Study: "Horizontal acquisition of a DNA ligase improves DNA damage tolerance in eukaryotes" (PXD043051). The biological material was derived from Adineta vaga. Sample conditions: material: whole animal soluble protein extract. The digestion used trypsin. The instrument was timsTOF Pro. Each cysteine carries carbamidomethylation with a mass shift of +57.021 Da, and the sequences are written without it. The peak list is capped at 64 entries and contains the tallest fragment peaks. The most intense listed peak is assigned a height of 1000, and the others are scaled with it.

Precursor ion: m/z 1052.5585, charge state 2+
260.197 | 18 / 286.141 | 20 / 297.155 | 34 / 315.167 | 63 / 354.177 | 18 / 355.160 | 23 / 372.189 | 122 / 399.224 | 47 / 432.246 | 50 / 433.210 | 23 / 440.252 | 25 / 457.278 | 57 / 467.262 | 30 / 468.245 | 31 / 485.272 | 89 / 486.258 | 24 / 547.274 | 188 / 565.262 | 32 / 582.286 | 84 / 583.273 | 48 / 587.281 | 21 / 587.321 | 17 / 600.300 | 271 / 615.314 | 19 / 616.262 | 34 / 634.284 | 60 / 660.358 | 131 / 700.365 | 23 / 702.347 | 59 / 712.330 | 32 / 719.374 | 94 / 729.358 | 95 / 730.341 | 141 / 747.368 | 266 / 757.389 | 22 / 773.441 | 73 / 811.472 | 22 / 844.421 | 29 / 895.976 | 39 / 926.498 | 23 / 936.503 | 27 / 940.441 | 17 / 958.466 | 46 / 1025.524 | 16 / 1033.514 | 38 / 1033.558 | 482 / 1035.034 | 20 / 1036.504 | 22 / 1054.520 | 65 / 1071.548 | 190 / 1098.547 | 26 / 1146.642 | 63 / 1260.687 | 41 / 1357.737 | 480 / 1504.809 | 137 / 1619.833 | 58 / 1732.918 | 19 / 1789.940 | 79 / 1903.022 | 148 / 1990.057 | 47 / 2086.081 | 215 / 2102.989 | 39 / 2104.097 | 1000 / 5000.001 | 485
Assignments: 260.197 [y2 +LK] | 432.246 [y4 +GD] | 547.274 [y5 +D] | 660.358 [y6 +I] | 773.441 [y7 +L] | 936.503 [y8 +Y] | 1033.558 [y9 +P] | 1146.642 [y10 +L] | 1260.687 [y11 +N] | 1357.737 [y12 +P] | 1504.809 [y13 +F] | 1619.833 [y14 +D] | 1732.918 [y15 +L] | 1789.940 [y16 +G] | 1903.022 [y17 +L] | 1990.057 [y18 +S] | 315.167 [b3 +NSL] | 372.189 [b4 +G] | 485.272 [b5 +L] | 600.300 [b6 +D] | 747.368 [b7 +F] | 844.421 [b8 +P] | 958.466 [b9 +N] | 1071.548 [b10 +L] | 297.155 [b3-H2O] | 354.177 [b4-H2O] | 355.160 [b4-NH3] | 467.262 [b5-H2O] | 468.245 [b5-NH3] | 582.286 [b6-H2O] | 583.273 [b6-NH3] | 729.358 [b7-H2O] | 730.341 [b7-NH3] | 1054.520 [b10-NH3] | 457.278 [a5] | 719.374 [a7] | 2104.097 [precursor] | 286.141 [GLD internal] | 399.224 [LGLD internal] | 433.210 [GLDF internal]
Sequence: NSLGLDFPNLPYLIDGDLK
Certainty: 0.99
Mods: none; Intensity explained: 79%; Cleavages seen: 16 of 18; Observed mass: 2103.102 Da; Stretches of unproven order: G16-D17, L18-K19